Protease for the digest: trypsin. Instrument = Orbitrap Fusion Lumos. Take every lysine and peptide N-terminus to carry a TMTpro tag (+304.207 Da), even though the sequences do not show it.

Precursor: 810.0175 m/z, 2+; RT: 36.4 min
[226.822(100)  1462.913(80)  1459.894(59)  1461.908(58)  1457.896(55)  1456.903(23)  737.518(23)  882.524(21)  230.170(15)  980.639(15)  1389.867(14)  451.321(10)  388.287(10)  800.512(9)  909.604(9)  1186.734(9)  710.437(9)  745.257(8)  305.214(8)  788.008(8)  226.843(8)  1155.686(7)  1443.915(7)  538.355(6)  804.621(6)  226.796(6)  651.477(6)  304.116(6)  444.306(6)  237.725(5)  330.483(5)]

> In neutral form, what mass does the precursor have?
Mass (neutral) 1618.020 Da, computed as (m/z − 1.00728) × 2.

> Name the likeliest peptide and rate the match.
KATATSK
Conf.: 99%

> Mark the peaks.
737.518  b1
882.524  y6
980.639  b4
451.321  y1
909.604  b3
710.437  y4
305.214  cleaved tag
538.355  y2

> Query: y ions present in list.
y1, y2, y4 and y6.

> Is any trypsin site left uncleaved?
1, namely after K1.

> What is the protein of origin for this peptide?
Small ribosomal subunit protein bS1 (rpsA, Q6MP05), residues 570 to 576.

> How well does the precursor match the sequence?
The theoretical m/z is 810.0190, which gives an error of -1.9 ppm.